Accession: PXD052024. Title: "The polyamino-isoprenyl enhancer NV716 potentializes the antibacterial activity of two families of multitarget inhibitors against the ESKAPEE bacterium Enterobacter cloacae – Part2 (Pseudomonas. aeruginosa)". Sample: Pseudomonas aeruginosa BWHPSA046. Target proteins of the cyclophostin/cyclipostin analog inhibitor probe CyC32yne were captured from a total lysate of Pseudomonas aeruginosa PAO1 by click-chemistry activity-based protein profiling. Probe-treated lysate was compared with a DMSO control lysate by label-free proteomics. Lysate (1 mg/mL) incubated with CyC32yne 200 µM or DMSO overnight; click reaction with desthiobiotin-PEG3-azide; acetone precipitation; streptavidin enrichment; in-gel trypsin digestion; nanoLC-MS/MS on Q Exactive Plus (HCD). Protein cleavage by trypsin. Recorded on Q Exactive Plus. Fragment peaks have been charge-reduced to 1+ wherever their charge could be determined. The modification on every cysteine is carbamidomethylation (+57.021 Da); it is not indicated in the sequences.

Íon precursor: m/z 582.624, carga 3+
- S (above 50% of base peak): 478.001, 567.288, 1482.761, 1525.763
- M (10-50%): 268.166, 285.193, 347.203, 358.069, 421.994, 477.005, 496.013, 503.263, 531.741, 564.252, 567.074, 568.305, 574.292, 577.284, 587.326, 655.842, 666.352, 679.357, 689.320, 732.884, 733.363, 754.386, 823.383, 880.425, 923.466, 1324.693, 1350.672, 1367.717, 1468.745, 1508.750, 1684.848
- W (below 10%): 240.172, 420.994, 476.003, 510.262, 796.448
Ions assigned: y12++ 655.842 | y13+ 1367.717 | y14+ 1468.745 | y15+ 1525.763 | y13-NH3+ 1350.672 | y15-NH3+ 1508.750 | y15-H2O++ 754.386
ID: GYGTGSGEAK[Carbamyl]NIAHNVK
Match probability: 25%
Alternative assignments: GYGTGSGEAKNIAHNVK[Carbamyl] (confidence 15%)
Localization is not certain.